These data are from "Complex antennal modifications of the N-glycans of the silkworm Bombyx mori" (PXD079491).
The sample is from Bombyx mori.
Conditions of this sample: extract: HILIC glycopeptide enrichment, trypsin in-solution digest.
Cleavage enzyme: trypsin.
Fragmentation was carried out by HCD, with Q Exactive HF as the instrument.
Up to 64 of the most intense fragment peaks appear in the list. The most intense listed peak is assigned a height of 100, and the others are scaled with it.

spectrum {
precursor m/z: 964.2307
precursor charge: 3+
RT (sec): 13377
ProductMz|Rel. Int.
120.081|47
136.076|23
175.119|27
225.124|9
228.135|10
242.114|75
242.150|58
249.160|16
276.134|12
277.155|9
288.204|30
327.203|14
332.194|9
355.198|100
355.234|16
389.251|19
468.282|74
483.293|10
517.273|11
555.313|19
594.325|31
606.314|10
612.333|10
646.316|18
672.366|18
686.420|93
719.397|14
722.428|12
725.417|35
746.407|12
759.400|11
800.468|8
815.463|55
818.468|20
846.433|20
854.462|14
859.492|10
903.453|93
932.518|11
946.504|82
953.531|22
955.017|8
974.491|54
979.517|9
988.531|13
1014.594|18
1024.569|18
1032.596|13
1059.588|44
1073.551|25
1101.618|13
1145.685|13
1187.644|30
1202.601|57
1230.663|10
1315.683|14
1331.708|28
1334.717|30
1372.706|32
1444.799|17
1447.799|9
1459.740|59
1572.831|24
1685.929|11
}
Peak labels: y1 175.119 | y2 288.204 | y3 389.251 | y6 686.420 | y7 815.463 | y8 946.504 | y9 1059.588 | y10 1187.644 | y10^2 594.325 | y11 1334.717 | y12 1447.799 | b2 277.155 | b5 606.314 | b6 719.397 | b7 818.468 | b9 1032.596 | b10 1145.685 | b9-H2O 1014.594 | a2 249.160 | imm F 120.081 | imm Y 136.076
Suggested sequence: LYSELLVTLIVQALFQLMEPTVTIR, probability 99%
Modified residues: none
Formula: C135H224N30O37S
Calculated monoisotopic mass: 2889.6289 Da
Error: +14.3 ppm
Matched intensity: 36%
Cleavages seen: 16 of 24
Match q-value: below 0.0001
Source protein: V-type proton ATPase subunit E (732990, Q1HPS9)
Location: 111-135
Species: Bombyx mori